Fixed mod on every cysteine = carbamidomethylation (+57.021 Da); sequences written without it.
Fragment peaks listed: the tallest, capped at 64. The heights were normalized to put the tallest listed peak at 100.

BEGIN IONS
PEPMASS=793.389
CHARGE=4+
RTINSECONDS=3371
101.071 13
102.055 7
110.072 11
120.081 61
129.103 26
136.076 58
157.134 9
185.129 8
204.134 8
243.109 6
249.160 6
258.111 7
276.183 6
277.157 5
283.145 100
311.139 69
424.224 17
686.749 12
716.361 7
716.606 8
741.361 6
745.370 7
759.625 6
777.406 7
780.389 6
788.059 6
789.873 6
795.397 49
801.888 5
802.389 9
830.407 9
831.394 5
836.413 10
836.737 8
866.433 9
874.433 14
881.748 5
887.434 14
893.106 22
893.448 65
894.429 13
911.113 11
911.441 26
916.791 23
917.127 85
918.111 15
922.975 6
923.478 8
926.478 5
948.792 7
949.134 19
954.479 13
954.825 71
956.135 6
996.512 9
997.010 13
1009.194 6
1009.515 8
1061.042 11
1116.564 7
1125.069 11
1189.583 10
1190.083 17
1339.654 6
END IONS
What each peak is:
204.13 y2
926.48 y9
801.89 y14++
311.14 b2
424.22 b3
866.43 b14++
129.10 y1-H2O
283.15 a2
243.11 AGN internal
101.07 immonium Q
102.06 immonium E
110.07 immonium H
120.08 immonium F
136.08 immonium Y
802.39 y14++ iso1
Sequences that fit:
- FYLAGNQEQEFLKYQQEQGGHQSQKGK 0.60
Measured neutral mass: 3169.527 Da

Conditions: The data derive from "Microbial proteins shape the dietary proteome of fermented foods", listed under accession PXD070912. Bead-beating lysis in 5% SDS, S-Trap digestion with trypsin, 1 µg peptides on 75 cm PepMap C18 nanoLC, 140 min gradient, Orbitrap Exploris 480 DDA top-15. Sample conditions: material: tempeh; extract: SDS lysate, S-Trap tryptic peptides. Peptides were produced with trypsin as the protease. Fragmentation: HCD; instrument: Orbitrap Exploris 480.